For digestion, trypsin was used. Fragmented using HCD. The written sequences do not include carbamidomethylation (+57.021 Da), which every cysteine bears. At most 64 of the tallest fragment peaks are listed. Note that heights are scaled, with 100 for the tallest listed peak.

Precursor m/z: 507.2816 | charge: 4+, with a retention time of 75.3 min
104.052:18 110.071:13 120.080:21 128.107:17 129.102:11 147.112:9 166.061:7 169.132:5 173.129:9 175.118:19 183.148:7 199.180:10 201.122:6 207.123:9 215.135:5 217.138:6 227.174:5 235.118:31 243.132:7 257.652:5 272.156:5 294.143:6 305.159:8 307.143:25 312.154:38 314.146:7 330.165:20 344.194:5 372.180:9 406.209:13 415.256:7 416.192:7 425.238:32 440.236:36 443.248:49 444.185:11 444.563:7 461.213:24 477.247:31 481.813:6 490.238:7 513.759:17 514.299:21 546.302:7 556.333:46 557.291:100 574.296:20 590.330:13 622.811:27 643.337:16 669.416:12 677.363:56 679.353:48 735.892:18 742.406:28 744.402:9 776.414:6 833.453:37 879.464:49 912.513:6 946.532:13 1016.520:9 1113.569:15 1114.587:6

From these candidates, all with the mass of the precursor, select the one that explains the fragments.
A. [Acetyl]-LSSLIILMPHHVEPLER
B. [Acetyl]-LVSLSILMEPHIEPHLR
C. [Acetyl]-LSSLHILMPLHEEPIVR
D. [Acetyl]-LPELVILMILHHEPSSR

A fits best. Count of matched b and y ions: 18 for A, 1 for B, 7 for C and 1 for D.

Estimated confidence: 0.99
Ion assignments:
175.118 → y1
514.299 → y4
257.652 → y4++
643.337 → y5
742.406 → y6
879.464 → y7
440.236 → y7++
1016.520 → y8
1113.569 → y9
557.291 → y9++
622.811 → y10++
679.353 → y11++
735.892 → y12++
243.132 → b2
330.165 → b3
443.248 → b4
556.333 → b5
669.416 → b6
312.154 → b3-H2O
425.238 → b4-H2O
128.107 → a1
215.135 → a2
415.256 → a4
173.129 → int(SL-CO)
199.180 → int(LI-CO)
201.122 → int(SL)
207.123 → int(PH-CO)
227.174 → int(LI)
235.118 → int(PH)
104.052 → M immonium
110.071 → H immonium